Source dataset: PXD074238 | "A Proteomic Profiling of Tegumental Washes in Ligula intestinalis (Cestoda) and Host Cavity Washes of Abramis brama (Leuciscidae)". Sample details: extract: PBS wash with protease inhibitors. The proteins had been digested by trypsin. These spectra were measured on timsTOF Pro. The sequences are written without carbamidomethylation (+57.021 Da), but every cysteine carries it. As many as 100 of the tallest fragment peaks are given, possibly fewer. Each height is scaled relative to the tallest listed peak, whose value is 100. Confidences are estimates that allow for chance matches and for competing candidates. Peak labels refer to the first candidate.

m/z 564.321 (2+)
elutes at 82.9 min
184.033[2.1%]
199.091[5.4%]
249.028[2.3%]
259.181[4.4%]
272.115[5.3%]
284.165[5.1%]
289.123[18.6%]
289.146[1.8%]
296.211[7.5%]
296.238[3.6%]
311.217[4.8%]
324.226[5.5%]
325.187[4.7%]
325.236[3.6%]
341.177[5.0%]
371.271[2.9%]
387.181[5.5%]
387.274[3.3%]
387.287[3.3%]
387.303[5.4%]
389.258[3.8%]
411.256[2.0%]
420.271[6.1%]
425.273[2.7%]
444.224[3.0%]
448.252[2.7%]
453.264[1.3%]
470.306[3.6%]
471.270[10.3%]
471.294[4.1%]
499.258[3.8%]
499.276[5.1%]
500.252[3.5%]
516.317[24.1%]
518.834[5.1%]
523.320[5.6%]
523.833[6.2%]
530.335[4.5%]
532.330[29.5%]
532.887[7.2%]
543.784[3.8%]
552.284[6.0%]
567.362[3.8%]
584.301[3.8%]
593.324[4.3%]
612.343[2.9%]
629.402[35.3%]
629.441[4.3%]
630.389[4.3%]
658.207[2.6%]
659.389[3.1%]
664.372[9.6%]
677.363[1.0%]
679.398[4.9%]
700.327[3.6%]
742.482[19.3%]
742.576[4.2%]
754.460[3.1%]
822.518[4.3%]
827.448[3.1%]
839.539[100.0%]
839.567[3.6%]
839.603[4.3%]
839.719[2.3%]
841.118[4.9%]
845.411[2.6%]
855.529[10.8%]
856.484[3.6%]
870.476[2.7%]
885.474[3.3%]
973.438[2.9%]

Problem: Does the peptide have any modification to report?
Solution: Yes. Present: formylation on the N-terminus and oxidation on M2.

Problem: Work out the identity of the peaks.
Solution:
| m/z | ion |
|---|---|
| 516.317 | y4 |
| 629.402 | y5 |
| 742.482 | y6 |
| 839.539 | y7 |
| 420.271 | y7++ |
| 289.123 | b2 |
| 499.258 | b4 |
| 612.343 | b5 |
| 822.518 | y7-NH3 |
| 532.330 | precursor-CH4SO++ |

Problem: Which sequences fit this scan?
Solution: (fo)-IM(ox)PLIIEVR
Conf.: strong
Also possible: none close

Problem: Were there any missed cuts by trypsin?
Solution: No missed cleavages.

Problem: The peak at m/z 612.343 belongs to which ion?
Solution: The peak at m/z 612.343 comes from b5, that is, the first 5 residues (IMPLI), charge 1+.